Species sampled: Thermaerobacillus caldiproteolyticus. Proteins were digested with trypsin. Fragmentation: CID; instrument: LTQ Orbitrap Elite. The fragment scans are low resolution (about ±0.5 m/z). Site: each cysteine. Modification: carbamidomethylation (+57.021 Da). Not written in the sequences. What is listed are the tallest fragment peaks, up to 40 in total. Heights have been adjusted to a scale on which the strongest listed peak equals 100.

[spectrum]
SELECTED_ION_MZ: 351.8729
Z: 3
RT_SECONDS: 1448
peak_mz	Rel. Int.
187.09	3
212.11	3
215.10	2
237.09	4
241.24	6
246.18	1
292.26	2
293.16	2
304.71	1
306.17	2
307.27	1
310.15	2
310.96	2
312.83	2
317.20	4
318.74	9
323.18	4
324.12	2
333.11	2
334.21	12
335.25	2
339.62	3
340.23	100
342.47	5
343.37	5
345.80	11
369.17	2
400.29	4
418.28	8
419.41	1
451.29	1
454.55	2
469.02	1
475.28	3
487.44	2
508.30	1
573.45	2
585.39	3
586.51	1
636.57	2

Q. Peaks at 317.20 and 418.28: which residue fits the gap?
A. The distance between the peaks is 101.08, which fits the residue mass of threonine (T), 101.05.

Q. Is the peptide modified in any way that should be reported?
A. None to report.

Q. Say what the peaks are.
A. y3 +AVK 317.20; y4 +T 418.28; b2 +VH 237.09; b6++ 318.74; b7++ +T 369.17; precursor-H2O+++ 345.80; y4 isotope 419.41

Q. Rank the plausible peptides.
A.
* VHTLGQTAVK (very strong, 99%)